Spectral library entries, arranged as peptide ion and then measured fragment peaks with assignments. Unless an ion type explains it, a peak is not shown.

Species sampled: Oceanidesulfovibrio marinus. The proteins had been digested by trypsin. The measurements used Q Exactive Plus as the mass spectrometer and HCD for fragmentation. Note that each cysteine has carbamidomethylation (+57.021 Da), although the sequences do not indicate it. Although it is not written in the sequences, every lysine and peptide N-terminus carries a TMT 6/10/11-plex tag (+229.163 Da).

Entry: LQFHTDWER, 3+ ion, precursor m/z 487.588
(102.055, 305) [immonium E];
(110.071, 10000) [immonium H];
(112.087, 361) [immonium R-NH3];
(120.081, 2769) [immonium F];
(158.092, 498) [y1-NH3];
(159.091, 665) [immonium W];
(175.119, 3149) [y1];
(230.170, 807) [tag ion];
(287.134, 262) [y2-NH3];
(304.161, 313) [y2];
(315.259, 332) [a1];
(343.253, 1285) [b1];
(378.223, 1048) [b4 2+];
(413.185, 1037) [y6-H2O 2+];
(422.190, 685) [y6 2+];
(428.747, 572) [b5 2+];
(443.317, 321) [a2];
(471.312, 4912) [b2];
(477.255, 767) [b6-H2O 2+];
(481.584, 6279) [prec-H2O 3+];
(490.240, 3159) [y3];
(590.385, 1593) [a3];
(605.266, 1715) [y4];
(618.380, 4128) [b3];
(706.314, 3943) [y5];
(825.363, 308) [y6-H2O];
(843.373, 605) [y6]
Conf.: 99%

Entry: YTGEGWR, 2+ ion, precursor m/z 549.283
(112.087, 1213) [immonium R-NH3];
(136.076, 633) [immonium Y];
(158.092, 3485) [y1-NH3];
(159.091, 5315) [immonium W];
(175.119, 10000) [y1];
(216.113, 774) [internal GW-CO];
(230.170, 6173) [tag ion];
(244.108, 1239) [internal GW];
(344.172, 1044) [y2-NH3];
(365.238, 1175) [a1];
(393.233, 1772) [b1];
(401.193, 762) [y3-NH3];
(418.219, 5248) [y3];
(494.280, 850) [b2];
(540.276, 1972) [prec-H2O 2+];
(551.302, 966) [b3];
(604.282, 860) [y5];
(652.350, 1134) [a4];
(680.344, 4291) [b4];
(705.331, 1806) [y6];
(737.366, 5003) [b5];
(895.453, 1588) [a6];
(923.446, 1152) [b6]
Conf.: 99%

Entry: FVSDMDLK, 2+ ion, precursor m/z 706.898
(120.081, 2616) [immonium F];
(230.170, 10000) [tag ion];
(376.275, 4426) [y1];
(377.238, 3709) [b1];
(476.306, 2033) [b2];
(489.359, 7502) [y2];
(678.365, 3410) [b4];
(697.895, 1194) [prec-H2O 2+];
(735.426, 2803) [y4];
(924.432, 3845) [b6];
(937.485, 2095) [y6];
(1036.552, 1620) [y7]
Conf.: 99%

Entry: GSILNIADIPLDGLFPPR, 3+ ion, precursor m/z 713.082
(120.081, 675) [immonium F];
(175.119, 956) [y1];
(183.149, 2520) [internal IP-CO];
(200.139, 558) [internal LN-CO];
(211.144, 1126) [internal IP];
(228.134, 1297) [internal LN];
(230.170, 674) [tag ion];
(300.155, 1375) [internal IAD];
(326.171, 1364) [internal DIP];
(352.197, 1408) [y3-NH3];
(369.224, 4849) [y3];
(383.191, 986) [internal PLDG];
(414.198, 529) [internal NIAD];
(487.307, 3141) [b3];
(496.276, 484) [internal PLDGL];
(506.284, 1630) [y9 2+];
(516.292, 1599) [y4];
(572.396, 533) [a4];
(600.392, 10000) [b4];
(686.396, 4004) [y6];
(801.424, 2158) [y7];
(827.519, 991) [b6];
(914.510, 1146) [y8];
(1011.562, 9499) [y9];
(1013.581, 9162) [b8];
(1124.645, 769) [y10];
(1126.665, 1638) [b9];
(1239.672, 1370) [y11]
Conf.: 99%

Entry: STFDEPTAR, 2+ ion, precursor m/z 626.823
(112.087, 654) [immonium R-NH3];
(158.092, 980) [y1-NH3];
(175.119, 6171) [y1];
(229.129, 975) [y2-NH3];
(230.170, 3602) [tag ion];
(246.155, 483) [y2];
(317.201, 1305) [b1];
(418.249, 801) [b2];
(427.229, 1076) [y4-NH3];
(444.256, 7878) [y4];
(555.287, 831) [y5-H2O];
(565.316, 638) [b3];
(573.298, 8407) [y5];
(617.815, 2017) [prec-H2O 2+];
(680.344, 10000) [b4];
(781.391, 837) [a5];
(809.387, 5362) [b5];
(835.397, 569) [y7];
(936.441, 904) [y8];
(1007.487, 580) [b7];
(1078.516, 510) [b8]
Conf.: 99%